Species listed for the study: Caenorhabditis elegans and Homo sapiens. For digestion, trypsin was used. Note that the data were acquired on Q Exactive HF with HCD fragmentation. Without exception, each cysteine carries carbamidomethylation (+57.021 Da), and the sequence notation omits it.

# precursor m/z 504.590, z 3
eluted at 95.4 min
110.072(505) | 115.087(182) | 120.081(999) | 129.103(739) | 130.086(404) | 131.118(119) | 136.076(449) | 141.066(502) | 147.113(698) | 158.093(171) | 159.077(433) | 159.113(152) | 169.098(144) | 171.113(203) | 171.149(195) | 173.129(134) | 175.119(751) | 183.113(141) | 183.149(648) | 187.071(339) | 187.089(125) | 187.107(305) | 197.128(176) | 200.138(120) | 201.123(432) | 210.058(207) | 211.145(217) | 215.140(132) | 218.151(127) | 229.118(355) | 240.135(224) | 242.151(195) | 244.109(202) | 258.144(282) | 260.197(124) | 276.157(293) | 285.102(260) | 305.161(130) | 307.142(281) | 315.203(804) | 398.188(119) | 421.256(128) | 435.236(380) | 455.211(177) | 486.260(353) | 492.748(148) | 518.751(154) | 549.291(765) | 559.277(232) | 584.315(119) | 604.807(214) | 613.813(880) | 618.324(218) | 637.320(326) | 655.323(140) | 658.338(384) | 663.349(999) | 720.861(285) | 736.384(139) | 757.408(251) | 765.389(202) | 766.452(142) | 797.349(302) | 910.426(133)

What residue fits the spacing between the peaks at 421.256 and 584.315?
It works out to 163.059, which fits tyrosine (Y) (residue mass 163.063).

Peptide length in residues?
It contains 12 residues.

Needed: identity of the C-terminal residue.
Arginine, R.

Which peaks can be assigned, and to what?
175.119 y1; 421.256 y3; 584.315 y4; 435.236 y6 2+; 492.748 y7 2+; 549.291 y8 2+; 613.813 y9 2+; 663.349 y10 2+; 720.861 y11 2+; 187.071 b2; 158.093 y1-NH3; 305.161 y2-NH3; 604.807 y9-H2O 2+; 910.426 b8-H2O; 159.077 a2; 258.144 a3; 120.081 immonium F; 136.076 immonium Y

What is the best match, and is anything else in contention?
ADVELDREYVFR, firm, 99%

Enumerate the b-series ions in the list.
b2.

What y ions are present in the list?
y1, y3, y4, y6, y7, y8, y9, y10 and y11.